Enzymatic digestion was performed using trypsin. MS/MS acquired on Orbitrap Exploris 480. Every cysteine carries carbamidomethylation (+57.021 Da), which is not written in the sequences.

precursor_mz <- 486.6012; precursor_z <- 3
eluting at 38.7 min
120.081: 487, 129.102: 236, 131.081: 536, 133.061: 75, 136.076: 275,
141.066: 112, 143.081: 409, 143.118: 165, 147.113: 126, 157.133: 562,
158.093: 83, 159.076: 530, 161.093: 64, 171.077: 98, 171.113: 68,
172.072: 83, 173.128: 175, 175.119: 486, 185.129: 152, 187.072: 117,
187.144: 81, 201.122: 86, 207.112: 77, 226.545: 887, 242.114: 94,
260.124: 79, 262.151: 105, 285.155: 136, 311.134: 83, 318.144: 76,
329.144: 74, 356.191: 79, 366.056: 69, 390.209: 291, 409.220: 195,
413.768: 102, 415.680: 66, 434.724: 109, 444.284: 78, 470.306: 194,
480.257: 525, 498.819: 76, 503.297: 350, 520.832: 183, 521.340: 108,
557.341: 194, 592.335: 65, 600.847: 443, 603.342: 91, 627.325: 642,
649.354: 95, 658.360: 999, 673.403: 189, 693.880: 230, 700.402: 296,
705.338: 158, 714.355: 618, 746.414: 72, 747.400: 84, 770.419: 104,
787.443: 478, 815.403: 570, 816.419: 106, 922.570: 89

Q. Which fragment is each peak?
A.
658.36,y(11)++
175.12,y(1)
600.85,y(10)++
143.08,b(2)
693.88,y(12)++
470.31,y(8)++
557.34,y(5)
520.83,y(9)++
413.77,y(7)++
649.35,y(11)-H2O++
158.09,y(1)-NH3
592.34,y(10)-NH3++

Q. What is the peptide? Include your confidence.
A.
1) AADCTLLRPTIAR 99%
Probably mixed in: SATSFAFSR (2+, m/z 487.24): b(2) 159.08, b(3) 260.12, y(2) 262.15, y(3) 409.22, y(4) 480.26, y(5) 627.33, y(6) 714.36, y(7) 815.40